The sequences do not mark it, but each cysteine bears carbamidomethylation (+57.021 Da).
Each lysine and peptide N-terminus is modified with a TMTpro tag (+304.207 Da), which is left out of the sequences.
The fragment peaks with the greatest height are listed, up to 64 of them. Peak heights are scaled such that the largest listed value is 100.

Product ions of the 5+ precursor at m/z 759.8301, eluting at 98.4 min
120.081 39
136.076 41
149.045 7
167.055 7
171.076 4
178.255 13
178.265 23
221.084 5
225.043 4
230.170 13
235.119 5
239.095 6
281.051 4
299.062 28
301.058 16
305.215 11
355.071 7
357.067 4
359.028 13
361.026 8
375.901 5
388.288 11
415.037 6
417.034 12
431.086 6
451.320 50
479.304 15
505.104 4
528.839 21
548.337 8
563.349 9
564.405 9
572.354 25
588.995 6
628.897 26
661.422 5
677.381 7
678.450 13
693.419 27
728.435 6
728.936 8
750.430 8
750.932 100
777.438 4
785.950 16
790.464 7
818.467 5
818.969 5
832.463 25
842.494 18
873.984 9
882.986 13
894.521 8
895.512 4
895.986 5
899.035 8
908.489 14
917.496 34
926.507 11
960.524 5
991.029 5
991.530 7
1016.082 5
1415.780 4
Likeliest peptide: KGYVSLEDYTSFLIDKESENIK
Confidence: very strong
PTMs: only the fixed ones; Monoisotopic mass: 3794.1136 Da; Precursor error: +0.1 ppm; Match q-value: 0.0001; Protein's organism: Mus musculus; Measured neutral mass: 3794.114 Da; Residues whose order the peaks leave open: K1-Y3, K16-E17, S18-E19
Marked peaks: 451.32 y1 +K, 564.41 y2 +I, 678.45 y3 +N, 894.52 y5 +SE, 728.44 y7²⁺ +KE, 785.95 y8²⁺ +D, 842.49 y9²⁺ +I, 899.04 y10²⁺ +L, 1016.08 y12²⁺ +SF, 479.30 b3²⁺ +KGY, 528.84 b4²⁺ +V, 572.35 b5²⁺ +S, 628.90 b6²⁺ +L, 693.42 b7²⁺ +E, 750.93 b8²⁺ +D, 832.46 b9²⁺ +Y, 882.99 b10²⁺ +T, 926.51 b11²⁺ +S, 661.42 y3-NH3, 790.46 y4-NH3, 777.44 y8-NH3²⁺, 563.35 b5-H2O²⁺, 873.98 b10-H2O²⁺, 917.50 b11-H2O²⁺, 991.03 b12-H2O²⁺, 991.53 b12-NH3²⁺, 548.34 internal DK, 677.38 internal DKE, 120.08 imm(F), 136.08 imm(Y), 305.22 tag ion, 728.94 y7²⁺ M+1

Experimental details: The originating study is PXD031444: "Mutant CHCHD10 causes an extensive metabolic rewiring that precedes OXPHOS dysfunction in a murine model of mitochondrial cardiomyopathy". The sample was taken from Mus musculus. Sample conditions: material: heart. Enzymatic digestion was performed using trypsin. The spectra come from Orbitrap Fusion Lumos, and fragmentation was by HCD.